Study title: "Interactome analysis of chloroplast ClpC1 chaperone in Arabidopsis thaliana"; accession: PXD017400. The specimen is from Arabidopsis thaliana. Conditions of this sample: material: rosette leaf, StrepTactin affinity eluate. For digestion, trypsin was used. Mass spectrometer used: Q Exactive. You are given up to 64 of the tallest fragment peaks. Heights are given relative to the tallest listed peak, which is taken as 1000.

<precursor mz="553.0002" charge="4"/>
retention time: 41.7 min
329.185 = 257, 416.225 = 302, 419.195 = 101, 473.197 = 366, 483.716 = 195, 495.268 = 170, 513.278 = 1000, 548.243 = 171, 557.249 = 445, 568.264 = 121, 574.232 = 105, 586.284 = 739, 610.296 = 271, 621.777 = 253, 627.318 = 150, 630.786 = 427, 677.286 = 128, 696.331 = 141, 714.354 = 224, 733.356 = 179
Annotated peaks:
y4+	416.225
b4+	473.197
y9++	483.716
y5-H2O+	495.268
y5+	513.278
y10-H2O++	548.243
y10++	557.249
b5+	586.284
y6-NH3+	610.296
y11-H2O++	621.777
y6+	627.318
y11++	630.786
y7+	714.354
b6+	733.356
Peptide call: NKDDIFSEFFEVSNPSGPR plus an aluminium ion in place of three protons (+23.958 Da), site not determined, probability 0.90
Protein match: At2g20550 (At2g20550, Q9SIL4)
Taxon: Arabidopsis thaliana
Observed mass: 2207.972 Da